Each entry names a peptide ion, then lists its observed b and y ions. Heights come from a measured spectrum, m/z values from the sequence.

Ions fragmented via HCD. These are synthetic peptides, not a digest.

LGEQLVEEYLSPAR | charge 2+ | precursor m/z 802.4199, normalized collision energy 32
964.4734; 100 = y8 | 1063.5419; 90 = y9 | 1176.6259; 41 = y10 | 430.2408; 37 = y4 | 835.4308; 35 = y7 |
706.3882; 32 = y6 | 428.2140; 31 = b4 | 343.2088; 25 = y3 | 543.3250; 17 = y5 | 300.1554; 15 = b3 |
541.2980; 12 = b5 | 171.1128; 11 = b2 | 175.1190; 8 = y1 | 1304.6844; 8 = y11 | 640.3665; 4 = b6 |
1490.7485; 4 = y13 | 769.4091; 2 = b7 | 898.4517; 2 = b8 | 1061.5150; 2 = b9 | 1433.7271; 2 = y12 |
246.1561; 1 = y2

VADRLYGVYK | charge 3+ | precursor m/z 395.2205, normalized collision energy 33
775.4097; 100 = b7 | 147.1128; 74 = y1 | 310.1761; 65 = y2 | 542.7929; 49 = y9++ | 466.2660; 13 = y4 |
507.2744; 13 = y8++ | 449.7609; 10 = y7++ | 442.2408; 9 = b4 | 171.1128; 7 = b2 | 629.3293; 4 = y5 |
555.3250; 3 = b5 | 742.4134; 3 = y6 | 409.2445; 2 = y3 | 874.4781; 2 = b8

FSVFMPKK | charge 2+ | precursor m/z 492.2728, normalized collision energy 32
372.2605; 100 = y3 | 650.3694; 56 = y5 | 836.4698; 46 = y7 | 749.4379; 42 = y6 | 235.1077; 38 = b2 |
503.3010; 28 = y4 | 147.1128; 18 = y1 | 334.1761; 11 = b3 | 275.2078; 9 = y2 | 375.2226; 6 = y6++ |
418.7386; 4 = y7++ | 325.6884; 2 = y5++ | 481.2445; 2 = b4

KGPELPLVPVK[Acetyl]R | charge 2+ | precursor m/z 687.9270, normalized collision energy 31
850.5509; 100 = y7 | 525.3031; 19 = b5 | 541.3456; 18 = y4 | 1246.7518; 13 = y11 | 963.6349; 12 = y8 |
834.5084; 7 = b8 | 595.3688; 5 = y10++ | 640.4141; 5 = y5 | 175.1190; 4 = y1 | 412.2191; 4 = b4 |
753.4981; 4 = y6 | 425.7791; 3 = y7++ | 1092.6776; 3 = y9 | 1189.7303; 3 = y10 | 482.3211; 2 = y8++ |
623.8795; 2 = y11++ | 735.4399; 2 = b7 | 186.1237; 1 = b2 | 1030.6295; 1 = b10 | 1200.7351; 1 = b11

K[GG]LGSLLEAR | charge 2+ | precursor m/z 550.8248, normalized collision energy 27
745.4203; 100 = y7 | 356.2292; 19 = b2 | 858.5043; 16 = y8 | 246.1561; 10 = y2 | 688.3988; 8 = y6 |
488.2827; 6 = y4 | 601.3668; 6 = y5 | 375.1987; 5 = y3 | 413.2507; 4 = b3 | 855.4935; 4 = b7 |
175.1190; 3 = y1 | 613.3668; 3 = b5 | 500.2827; 2 = b4 | 726.4509; 2 = b6 | 926.5306; 1 = b8

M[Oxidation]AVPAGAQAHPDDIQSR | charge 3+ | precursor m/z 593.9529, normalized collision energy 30
731.8553; 100 = y14++ | 318.1482; 30 = b3 | 830.4003; 21 = y7 | 219.0798; 16 = b2 | 647.8104; 7 = y12++ |
781.3895; 7 = y15++ | 967.4592; 7 = y8 | 683.3289; 6 = y13++ | 503.2936; 4 = y4 | 1038.4963; 4 = y9 |
484.2332; 2 = y8++ | 618.3206; 2 = y5 | 619.2996; 2 = y11++ | 1166.5549; 1 = y10

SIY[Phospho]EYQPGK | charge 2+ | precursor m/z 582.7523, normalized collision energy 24
964.3812; 100 = y7 | 301.1870; 54 = y3 | 201.1234; 31 = b2 | 444.1530; 12 = b3 | 573.1956; 10 = b4 |
721.3515; 10 = y6 | 864.3175; 10 = b6 | 539.2363; 9 = y8++ | 592.3090; 7 = y5 | 736.2590; 6 = b5 |
429.2456; 4 = y4 | 147.1128; 3 = y1 | 204.1343; 2 = y2

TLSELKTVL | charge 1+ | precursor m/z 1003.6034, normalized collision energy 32
773.4404; 100 = b7 | 431.2137; 66 = b4 | 460.3130; 40 = y4 | 544.2977; 40 = b5 | 872.5088; 39 = b8 |
215.1390; 33 = b2 | 672.3926; 23 = b6 | 302.1711; 18 = b3 | 573.3970; 11 = y5

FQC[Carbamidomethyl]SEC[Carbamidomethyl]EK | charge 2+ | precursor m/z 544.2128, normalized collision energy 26
812.2913; 100 = y6 | 276.1343; 51 = b2 | 652.2607; 21 = y5 | 470.6786; 17 = y7++ | 436.1649; 13 = b3 |
147.1128; 4 = y1 | 940.3499; 4 = y7 | 406.6493; 3 = y6++ | 565.2286; 3 = y4